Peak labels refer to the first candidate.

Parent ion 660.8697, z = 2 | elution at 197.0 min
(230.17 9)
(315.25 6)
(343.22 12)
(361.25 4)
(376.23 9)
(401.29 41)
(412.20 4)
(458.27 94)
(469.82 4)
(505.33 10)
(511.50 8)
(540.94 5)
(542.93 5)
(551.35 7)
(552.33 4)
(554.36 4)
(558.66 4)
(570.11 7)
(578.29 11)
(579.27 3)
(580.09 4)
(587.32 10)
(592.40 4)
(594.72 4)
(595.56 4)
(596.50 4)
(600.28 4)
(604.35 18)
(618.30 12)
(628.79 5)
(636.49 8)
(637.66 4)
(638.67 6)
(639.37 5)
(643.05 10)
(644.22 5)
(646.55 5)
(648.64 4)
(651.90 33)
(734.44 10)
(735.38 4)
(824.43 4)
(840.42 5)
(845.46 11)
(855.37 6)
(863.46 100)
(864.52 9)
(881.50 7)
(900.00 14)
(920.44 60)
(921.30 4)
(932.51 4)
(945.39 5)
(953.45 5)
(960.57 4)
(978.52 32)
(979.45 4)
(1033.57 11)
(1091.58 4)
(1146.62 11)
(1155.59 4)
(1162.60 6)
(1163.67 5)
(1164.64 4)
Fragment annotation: {"y3": 401.29, "y6": 734.44, "y7": 863.46, "y8": 978.52, "b1": 343.22, "b2": 458.27, "b3": 587.32, "b6": 920.44, "b7": 1033.57, "b8": 1146.62, "y7-18": 845.46, "y8-18": 960.57, "a1": 315.25, "parent-18(2+)": 651.90, "y6 13C": 735.38, "y7 13C": 864.52, "b6 13C": 921.30, "y8 13C": 979.45}
Assignment: (tmt)-IN(deam)EAFDLLR (99%)
Formula: C57[13C]4H98N13[15N]O18
Monoisotopic mass: 1319.7288 Da
Bond coverage: 6 of 8
Order not shown by the fragments: A4-D6

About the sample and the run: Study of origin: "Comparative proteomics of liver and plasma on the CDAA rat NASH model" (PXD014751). The sample was prepared from Rattus norvegicus. The sample: strain: Han Wistar (RjHan:WI); time: 12 weeks on diet; diet: CDAA and CSAA animals mixed in one TMT plex. The digestion used trypsin. Measured on Orbitrap Fusion Lumos (CID). Expect fragment mass errors of up to 0.5 m/z.